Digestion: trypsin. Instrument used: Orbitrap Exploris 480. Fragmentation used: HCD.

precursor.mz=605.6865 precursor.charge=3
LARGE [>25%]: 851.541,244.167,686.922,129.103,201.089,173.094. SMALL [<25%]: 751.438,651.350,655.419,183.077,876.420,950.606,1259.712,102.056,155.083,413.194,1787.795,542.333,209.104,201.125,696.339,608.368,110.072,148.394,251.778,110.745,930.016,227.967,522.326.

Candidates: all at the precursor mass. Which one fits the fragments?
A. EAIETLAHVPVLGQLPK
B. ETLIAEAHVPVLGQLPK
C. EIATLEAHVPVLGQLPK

Answer: A
Series b and y, matched ions: 8 for A, 5 for B and 6 for C.

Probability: 99%
Peak assignments: 102.056 -> a1; 110.072 -> imm(H); 129.103 -> y1-18; 173.094 -> a2; 183.077 -> b2-18; 201.089 -> b2; 209.104 -> internal AH; 244.167 -> y2; 542.333 -> y5; 655.419 -> y6; 686.922 -> y13(2+); 751.438 -> y14(2+); 851.541 -> y8; 950.606 -> y9